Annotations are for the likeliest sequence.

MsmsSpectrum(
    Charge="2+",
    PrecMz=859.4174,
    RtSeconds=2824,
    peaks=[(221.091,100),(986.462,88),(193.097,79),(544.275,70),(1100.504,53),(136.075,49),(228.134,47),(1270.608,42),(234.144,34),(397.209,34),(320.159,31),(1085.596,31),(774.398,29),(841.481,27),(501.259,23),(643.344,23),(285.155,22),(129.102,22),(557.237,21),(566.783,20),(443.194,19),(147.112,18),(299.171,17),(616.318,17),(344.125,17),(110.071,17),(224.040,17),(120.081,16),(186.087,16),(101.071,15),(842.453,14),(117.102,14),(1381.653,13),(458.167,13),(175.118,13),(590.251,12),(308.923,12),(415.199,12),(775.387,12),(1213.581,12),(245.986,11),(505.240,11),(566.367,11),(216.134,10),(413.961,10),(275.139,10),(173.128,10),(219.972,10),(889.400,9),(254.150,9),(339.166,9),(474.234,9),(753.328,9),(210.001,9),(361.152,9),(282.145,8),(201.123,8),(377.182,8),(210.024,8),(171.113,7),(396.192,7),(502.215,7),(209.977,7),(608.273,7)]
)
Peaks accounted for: y1+ +K at 147.112; y2+ +S at 234.144; y3+ +Y at 397.209; y4+ +F at 544.275; y5+ +V at 643.344; y8+ +PDM at 986.462; y9+ +N at 1100.504; y10+ +I at 1213.581; y11+ +G at 1270.608; b2+ +GY at 221.091; b3+ +V at 320.159; b5+ +QG at 505.240; y1-H2O+ at 129.102; y2-H2O+ at 216.134; y12-NH3+ at 1381.653; a2+ at 193.097; int(GI) at 171.113; int(QG) at 186.087; int(VQ) at 228.134; int(VQG) at 285.155; int(QGI) at 299.171; int(PDM) at 344.125; int(PDMV) at 443.194; int(NPDM) at 458.167; int(PDMVFY) at 753.328; immonium Q at 101.071; immonium F at 120.081; immonium Y at 136.075
What it could be:
  GYVQGINPDMVFYSK [high]
Chemical formula: C79H116N18O23S
Theoretical neutral mass: 1716.8181 Da
Share of listed intensity explained: 65%
Bonds covered: 11 of 14
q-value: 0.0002
Neutral mass: 1716.820 Da
Order taken from the database: G1-Y2, P8-M10

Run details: Cleavage enzyme: trypsin. MS used: Q Exactive HF.